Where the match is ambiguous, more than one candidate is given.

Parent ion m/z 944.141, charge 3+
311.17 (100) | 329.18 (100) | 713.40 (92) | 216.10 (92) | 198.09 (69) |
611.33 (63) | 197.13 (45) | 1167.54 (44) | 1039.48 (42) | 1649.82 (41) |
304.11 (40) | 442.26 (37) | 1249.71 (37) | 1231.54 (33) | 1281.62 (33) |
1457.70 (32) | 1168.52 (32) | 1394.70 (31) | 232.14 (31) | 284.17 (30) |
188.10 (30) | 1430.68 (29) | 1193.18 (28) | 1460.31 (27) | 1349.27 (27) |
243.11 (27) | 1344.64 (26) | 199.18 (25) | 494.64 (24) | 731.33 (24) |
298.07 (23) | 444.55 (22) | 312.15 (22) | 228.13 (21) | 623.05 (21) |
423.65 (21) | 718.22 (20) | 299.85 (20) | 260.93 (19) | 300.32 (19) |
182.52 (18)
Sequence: NTIIIM(ox)TSNIGAQLIQSEM(ox)EHLEGR
Assignment confidence: 90%
Not ruled out: nothing close
PTMs: oxidation on M6 and oxidation on M19; Share of listed intensity explained: 52%; Bond coverage: 8 of 24; Source protein: Probable chaperone protein ClpB 1 (clpB1, Q8KG79); Location: 284-308; Taxon: Chlorobaculum tepidum; Observed mass: 2829.401 Da; Stretches of unproven order: N1-T2, I5-Q13, Q16-E20, H21-E23, G24-R25
Fragment matches: 188.10 a(2) | 198.09 b(2)-H2O | 216.10 b(2) | 228.13 int NI | 232.14 y(2) | 311.17 b(3)-H2O | 312.15 b(3)-NH3 | 329.18 b(3) | 442.26 b(4) | 611.33 y(5) | 1039.48 y(9)-CH4SO | 1167.54 y(10)-CH4SO | 1231.54 y(10) | 1344.64 y(11) | 1457.70 y(12) | 1649.82 y(15)-CH4SO

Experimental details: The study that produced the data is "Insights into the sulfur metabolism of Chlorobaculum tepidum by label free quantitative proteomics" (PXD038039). The sample was obtained from Chlorobaculum tepidum TLS. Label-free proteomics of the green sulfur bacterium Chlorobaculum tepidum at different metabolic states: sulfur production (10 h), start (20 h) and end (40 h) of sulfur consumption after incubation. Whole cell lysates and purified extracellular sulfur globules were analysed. Experimental condition: material: whole cell lysate; time: 40 hours post incubation. The enzyme used for digestion was trypsin. Fragmentation type: HCD.